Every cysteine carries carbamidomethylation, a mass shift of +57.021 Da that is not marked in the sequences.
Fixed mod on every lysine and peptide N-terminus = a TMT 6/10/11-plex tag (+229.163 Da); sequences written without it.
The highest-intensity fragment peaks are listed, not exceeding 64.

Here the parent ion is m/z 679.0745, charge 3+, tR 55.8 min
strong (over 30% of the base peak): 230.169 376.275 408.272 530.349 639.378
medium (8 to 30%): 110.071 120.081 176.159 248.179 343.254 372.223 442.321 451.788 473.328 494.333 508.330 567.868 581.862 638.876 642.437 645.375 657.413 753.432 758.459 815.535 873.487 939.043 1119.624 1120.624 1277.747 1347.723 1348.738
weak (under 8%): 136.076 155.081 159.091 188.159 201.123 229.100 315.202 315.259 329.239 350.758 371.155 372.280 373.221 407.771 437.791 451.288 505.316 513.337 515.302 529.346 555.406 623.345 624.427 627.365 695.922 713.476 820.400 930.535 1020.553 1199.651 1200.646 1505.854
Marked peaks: {"y1 +K": 376.275, "y2 +P": 473.328, "y3 +G": 530.349, "y4 +D": 645.375, "y5 +L": 758.459, "y6 +D": 873.487, "y7 +F": 1020.553, "b1 +L": 343.254, "b2^2 +K": 350.758, "b3 +D": 815.535, "b3^2": 408.272, "b4^2 +S": 451.788, "b5^2 +L": 508.330, "b6^2 +F": 581.862, "b7 +D": 1277.747, "b7^2": 639.378, "b8^2 +L": 695.922, "b9 +D": 1505.854, "b9^2": 753.432, "y4-H2O": 627.365, "a1": 315.259, "GP internal": 155.081, "SL internal": 201.123, "imm(F)": 120.081, "tag ion": 230.169}
Best hit: LKDSLFDLDGPK (confident, 99%)
Calculated mass: 2034.1970 Da
Precursor mass error: +2.3 ppm
Bond coverage: 11 of 11
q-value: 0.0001
Taxon: Homo sapiens
Neutral mass: 2034.202 Da

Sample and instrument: Derived from Homo sapiens. Cells lysed in RapiGest/HEPES, reduced (DTT), alkylated (iodoacetamide), two-step trypsin digestion, iST desalting, TMT-10plex labelling, high-pH reversed-phase fractionation; nanoLC C18 on Q Exactive Plus, DDA top-10. Conditions of this sample: strain: A549; material: cells; time: 3 days after transfection; medium: DMEM with 10% fetal calf serum; mixed conditions: siControl and siKMT9alpha knock-down, 4 replicates each. Digestion protease: trypsin. For these spectra the fragmentation method was HCD.